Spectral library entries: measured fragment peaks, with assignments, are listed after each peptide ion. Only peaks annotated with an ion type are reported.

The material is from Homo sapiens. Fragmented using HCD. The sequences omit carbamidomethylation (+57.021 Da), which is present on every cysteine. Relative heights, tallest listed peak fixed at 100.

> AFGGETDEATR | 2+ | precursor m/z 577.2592
120.081 41 imm F
157.109 5 y1-H2O
158.093 10 y1-NH3
159.077 2 int(GE-CO)
175.119 37 y1
177.103 3 int(FG-CO)
187.072 4 int(GE)
191.118 71 a2
205.097 5 int(FG)
219.113 14 b2
226.082 2 int(GGE-H2O)
244.092 4 int(GGE)
259.140 4 y2-NH3
262.118 5 int(FGG)
276.135 3 b3
276.167 4 y2
330.178 2 y3-NH3
345.141 2 int(GGET)
347.204 9 y3
430.691 3 y8-H2O^2
458.235 3 y4-H2O
476.247 23 y4
591.273 10 y5
674.310 2 y6-H2O
692.322 30 y6
803.353 2 y7-H2O
821.364 7 y7
860.375 2 y8-H2O
878.386 20 y8
917.394 8 y9-H2O
935.407 100 y9
1082.476 2 y10
Certainty: 99%